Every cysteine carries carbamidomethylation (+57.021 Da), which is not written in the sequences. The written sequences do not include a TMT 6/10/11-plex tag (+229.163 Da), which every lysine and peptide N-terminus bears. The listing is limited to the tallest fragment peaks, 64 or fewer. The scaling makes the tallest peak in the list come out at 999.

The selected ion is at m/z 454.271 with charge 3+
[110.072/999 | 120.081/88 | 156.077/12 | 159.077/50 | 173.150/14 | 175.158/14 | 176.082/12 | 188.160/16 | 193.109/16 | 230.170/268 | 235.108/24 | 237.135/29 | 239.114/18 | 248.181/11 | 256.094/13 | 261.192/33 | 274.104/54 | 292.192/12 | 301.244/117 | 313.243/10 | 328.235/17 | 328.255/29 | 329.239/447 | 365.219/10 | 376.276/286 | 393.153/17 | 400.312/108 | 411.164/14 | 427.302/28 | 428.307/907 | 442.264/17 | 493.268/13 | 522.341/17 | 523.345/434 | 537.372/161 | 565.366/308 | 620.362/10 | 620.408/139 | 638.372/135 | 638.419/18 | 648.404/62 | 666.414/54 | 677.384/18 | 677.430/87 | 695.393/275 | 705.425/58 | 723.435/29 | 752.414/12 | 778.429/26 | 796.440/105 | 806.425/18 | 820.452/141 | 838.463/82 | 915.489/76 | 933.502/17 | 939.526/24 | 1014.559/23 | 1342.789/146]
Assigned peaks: 376.276 [y1 +K], 523.345 [y2 +F], 638.372 [y3 +D], 695.393 [y4 +G], 796.440 [y5 +T], 933.502 [y6 +H], 329.239 [b1 +V], 428.307 [b2 +V], 565.366 [b3 +H], 666.414 [b4 +T], 723.435 [b5 +G], 838.463 [b6 +D], 493.268 [b7²⁺ +F], 620.362 [y3-H2O], 677.384 [y4-H2O], 778.429 [y5-H2O], 915.489 [y6-H2O], 1014.559 [y7-H2O], 648.404 [b4-H2O], 705.425 [b5-H2O], 820.452 [b6-H2O], 301.244 [a1], 400.312 [a2], 537.372 [a3], 638.419 [a4], 159.077 [int TG], 237.135 [int VH], 239.114 [int HT], 256.094 [int TGD-H2O], 274.104 [int TGD], 411.164 [int HTGD], 110.072 [imm H], 120.081 [imm F], 230.170 [whole tag]
Rank 1: VVHTGDFK 99%
Calculated mass: 1359.7916 Da; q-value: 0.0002; Protein match: Ribonuclease J 1 (rnj1, Q99V09); Protein's organism: Staphylococcus aureus

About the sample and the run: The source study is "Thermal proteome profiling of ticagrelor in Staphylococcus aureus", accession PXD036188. The sample comes from Staphylococcus aureus. The sample: tmt mix: ticagrelor doses and temperatures (2D thermal proteome profiling). The enzyme used for digestion was trypsin. The peptides were measured on Q Exactive.